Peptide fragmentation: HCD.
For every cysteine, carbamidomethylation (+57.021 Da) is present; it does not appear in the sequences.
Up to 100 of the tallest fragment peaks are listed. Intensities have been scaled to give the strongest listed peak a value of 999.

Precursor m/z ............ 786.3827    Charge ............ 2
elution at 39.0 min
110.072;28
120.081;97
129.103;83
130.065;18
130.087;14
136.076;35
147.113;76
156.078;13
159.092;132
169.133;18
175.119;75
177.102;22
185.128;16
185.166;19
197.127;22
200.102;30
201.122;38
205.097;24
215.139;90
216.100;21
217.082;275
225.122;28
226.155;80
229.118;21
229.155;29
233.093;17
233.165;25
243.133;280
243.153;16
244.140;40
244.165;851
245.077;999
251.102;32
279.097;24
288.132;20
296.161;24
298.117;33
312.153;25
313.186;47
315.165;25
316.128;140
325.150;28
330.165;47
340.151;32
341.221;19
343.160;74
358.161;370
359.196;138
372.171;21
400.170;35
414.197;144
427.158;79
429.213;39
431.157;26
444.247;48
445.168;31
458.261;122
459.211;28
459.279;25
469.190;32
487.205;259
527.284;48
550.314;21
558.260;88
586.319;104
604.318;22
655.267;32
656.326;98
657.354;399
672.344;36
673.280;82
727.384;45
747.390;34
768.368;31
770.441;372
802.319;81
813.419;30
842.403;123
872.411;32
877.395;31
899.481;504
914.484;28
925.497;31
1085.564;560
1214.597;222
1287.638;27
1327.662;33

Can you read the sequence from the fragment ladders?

Precursor at m/z 786.3827 and 2+, hence neutral mass 1570.751 Da.

y series, read from the C-terminus, starting from water plus a proton (19.018):
y1 147.113: +128.095 = K
y2 244.165: +97.052 = P
y3 359.196: +115.031 = D
y4 458.261: +99.065 = V
y5 586.319: +128.058 = Q
y6 657.354: +71.035 = A
y7 770.441: +113.087 = L/I
y8 899.481: +129.040 = E
y9 1085.564: +186.083 = W
y10 1214.597: +129.033 = E
Beyond the last y ion, up to the whole peptide (MH+): 357.16 = an open gap

From the N-terminus, the b series, with one proton (1.007) as its origin:
b2 245.077: +244.070 = a gap that could be D + E, or M(+15.99) + P
b3 358.161: +113.084 = L/I
b4 487.205: +129.044 = E
b5 673.280: +186.075 = W
b6 802.319: +129.039 = E

So far the sequence reads <gap 244.070>LEWELAQVDPK, with masses in place of the unread parts. Any L could be I.

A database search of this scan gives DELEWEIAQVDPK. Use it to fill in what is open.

DE accounts for the 244.070 gap (calc. 244.070).
Calculated mass 1570.752 Da; observed 1570.751 Da.

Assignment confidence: near certain
Marked peaks: 129.103 -> y1-H2O+, 130.087 -> y1-NH3+, 147.113 -> y1+, 159.092 -> Imm-W, 185.128 -> internal IA, 200.102 -> internal AQ, 215.139 -> internal EL-CO, 217.082 -> a2+, 225.122 -> internal EL-H2O, 226.155 -> y2-H2O+, 243.133 -> internal EL, 244.165 -> y2+, 245.077 -> b2+, 288.132 -> internal EW-CO, 298.117 -> internal EW-H2O, 312.153 -> internal VDP, 313.186 -> internal IAQ, 316.128 -> internal EW, 330.165 -> a3+, 340.151 -> b3-H2O+, 343.160 -> internal QVD, 358.161 -> b3+, 359.196 -> y3+, 414.197 -> internal AQVD, 429.213 -> internal LEW, 458.261 -> y4+, 459.211 -> a4+, 469.190 -> b4-H2O+, 487.205 -> b4+, 558.260 -> internal ELEW, 586.319 -> y5+, 655.267 -> b5-H2O+, 657.354 -> y6+, 673.280 -> b5+, 770.441 -> y7+, 802.319 -> b6+, 899.481 -> y8+, 1085.564 -> y9+, 1214.597 -> y10+